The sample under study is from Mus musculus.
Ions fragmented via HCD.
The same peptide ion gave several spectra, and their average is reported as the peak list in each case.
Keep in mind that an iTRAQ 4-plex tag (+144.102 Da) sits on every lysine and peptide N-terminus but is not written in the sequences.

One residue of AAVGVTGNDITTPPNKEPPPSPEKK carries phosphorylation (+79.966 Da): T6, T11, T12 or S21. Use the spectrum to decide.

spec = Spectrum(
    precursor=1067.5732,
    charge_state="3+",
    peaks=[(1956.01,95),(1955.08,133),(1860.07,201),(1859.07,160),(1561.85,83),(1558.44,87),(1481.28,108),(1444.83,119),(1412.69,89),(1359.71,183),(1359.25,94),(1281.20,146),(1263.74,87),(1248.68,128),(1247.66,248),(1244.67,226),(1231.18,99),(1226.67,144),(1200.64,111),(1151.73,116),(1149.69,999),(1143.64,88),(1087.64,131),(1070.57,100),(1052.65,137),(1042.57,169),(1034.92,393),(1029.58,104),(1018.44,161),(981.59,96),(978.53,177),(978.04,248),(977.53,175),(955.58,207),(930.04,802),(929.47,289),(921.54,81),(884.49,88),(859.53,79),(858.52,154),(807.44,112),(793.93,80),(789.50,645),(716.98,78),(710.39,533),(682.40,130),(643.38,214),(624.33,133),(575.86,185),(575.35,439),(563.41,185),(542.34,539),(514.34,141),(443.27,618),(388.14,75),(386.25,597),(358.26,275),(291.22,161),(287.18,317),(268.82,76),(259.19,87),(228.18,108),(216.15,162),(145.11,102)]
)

The site of modification is S21; the peptide is AAVGVTGNDITTPPNKEPPPS(ph)PEKK. ion(s): b17 2+ at 977.53, b12 at 1244.67 and y8 at 1247.66 | fits: S21 | does not fit: T12. ion(s): b17 2+ at 977.53, b12 at 1244.67 and y8 at 1247.66 | fits: S21 | does not fit: T11. Supporting ion data: b9 at 929.47, b12 at 1244.67 and y8 at 1247.66. Fit: S21, not T6.

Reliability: 0.99
What each peak is: 145.11 cleaved tag; 216.15 b1; 259.19 a2; 287.18 b2; 291.22 y1; 358.26 a3; 386.25 b3; 388.14 int(TGND); 443.27 b4; 514.34 a5; 542.34 b5; 563.41 y2; 575.35 y8-H3PO4 2+; 575.86 y8-H3PO4 2+ isotope; 624.33 y8 2+; 643.38 b6; 682.40 b7-H2O; 710.39 int(PPNKE); 789.50 y4; 807.44 int(PPNKEP); 858.52 y5-H3PO4; 859.53 y5-H3PO4 isotope; 929.47 b9; 930.04 y13-H3PO4 2+; 955.58 y6-H3PO4; 977.53 b17 2+; 978.04 b17 2+ isotope; 978.53 b17 2+ 2nd isotope; 1029.58 y14 2+; 1034.92 precursor-H3PO4 3+; 1042.57 b10; 1052.65 y7-H3PO4; 1087.64 y16-H3PO4 2+; 1143.64 b11; 1149.69 y8-H3PO4; 1226.67 b12-H2O; 1244.67 b12; 1247.66 y8; 1281.20 y20-H3PO4 2+; 1359.25 y22-H3PO4 2+; 1359.71 y9-NH3; 1859.07 y13-H3PO4; 1860.07 y12